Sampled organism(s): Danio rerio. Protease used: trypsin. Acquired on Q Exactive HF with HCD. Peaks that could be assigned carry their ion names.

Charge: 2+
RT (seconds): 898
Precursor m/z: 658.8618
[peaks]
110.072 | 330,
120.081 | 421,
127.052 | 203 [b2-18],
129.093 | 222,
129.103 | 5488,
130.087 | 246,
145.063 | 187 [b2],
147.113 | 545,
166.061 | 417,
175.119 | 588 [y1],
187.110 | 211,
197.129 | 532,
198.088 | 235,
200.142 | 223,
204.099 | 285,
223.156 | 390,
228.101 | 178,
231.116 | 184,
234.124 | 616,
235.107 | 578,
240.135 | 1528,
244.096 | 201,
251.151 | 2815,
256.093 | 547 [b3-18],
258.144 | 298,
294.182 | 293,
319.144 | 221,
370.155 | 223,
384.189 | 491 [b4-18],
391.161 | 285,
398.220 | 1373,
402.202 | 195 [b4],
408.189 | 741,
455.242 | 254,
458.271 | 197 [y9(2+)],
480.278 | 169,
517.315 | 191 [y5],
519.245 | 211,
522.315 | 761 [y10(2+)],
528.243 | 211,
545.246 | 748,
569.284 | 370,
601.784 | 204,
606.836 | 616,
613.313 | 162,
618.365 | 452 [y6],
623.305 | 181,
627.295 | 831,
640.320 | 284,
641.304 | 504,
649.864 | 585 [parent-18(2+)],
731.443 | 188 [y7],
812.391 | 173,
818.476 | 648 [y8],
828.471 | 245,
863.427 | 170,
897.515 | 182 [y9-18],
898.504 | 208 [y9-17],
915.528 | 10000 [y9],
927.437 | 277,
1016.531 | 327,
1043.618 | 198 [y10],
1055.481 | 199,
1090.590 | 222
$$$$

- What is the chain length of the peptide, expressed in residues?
  A total of 13 residues.

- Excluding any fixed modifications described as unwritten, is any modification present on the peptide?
  No reportable modification.

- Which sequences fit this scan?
  * GSEKPSLTSAAIR - very strong, 99%